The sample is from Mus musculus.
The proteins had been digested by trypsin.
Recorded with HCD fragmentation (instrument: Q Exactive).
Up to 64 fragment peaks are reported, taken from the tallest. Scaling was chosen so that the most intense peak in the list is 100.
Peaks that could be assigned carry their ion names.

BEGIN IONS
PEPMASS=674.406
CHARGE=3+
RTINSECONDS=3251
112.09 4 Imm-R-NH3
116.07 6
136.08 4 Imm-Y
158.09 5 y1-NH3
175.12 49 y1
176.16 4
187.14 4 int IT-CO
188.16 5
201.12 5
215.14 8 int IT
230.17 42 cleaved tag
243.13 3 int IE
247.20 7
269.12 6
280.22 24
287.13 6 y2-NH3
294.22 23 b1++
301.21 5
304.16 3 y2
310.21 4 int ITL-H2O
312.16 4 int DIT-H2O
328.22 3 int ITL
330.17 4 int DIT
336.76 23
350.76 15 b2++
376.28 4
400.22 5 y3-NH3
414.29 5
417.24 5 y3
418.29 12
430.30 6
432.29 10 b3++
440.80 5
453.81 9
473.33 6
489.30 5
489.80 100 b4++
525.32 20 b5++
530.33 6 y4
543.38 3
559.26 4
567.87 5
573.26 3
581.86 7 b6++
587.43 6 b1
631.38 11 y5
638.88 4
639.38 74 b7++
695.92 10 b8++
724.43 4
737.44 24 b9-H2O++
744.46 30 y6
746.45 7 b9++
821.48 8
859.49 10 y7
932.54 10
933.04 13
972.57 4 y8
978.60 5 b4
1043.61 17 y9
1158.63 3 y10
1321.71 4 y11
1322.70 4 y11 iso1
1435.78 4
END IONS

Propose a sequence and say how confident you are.
[TMT6plex]-K[TMT6plex]IYDALDITLIER
How sure: confident

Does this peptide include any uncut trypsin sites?
Total missed: 1 (after K1).

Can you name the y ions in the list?
y1, y2, y3, y4, y5, y6, y7, y8, y9, y10 and y11.

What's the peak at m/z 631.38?
It is y5 at m/z 631.38: the last 5 residues (TLIER), charge 1+.

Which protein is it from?
Arginine--tRNA ligase, cytoplasmic (Rars1, Q9D0I9), residues 321 to 333.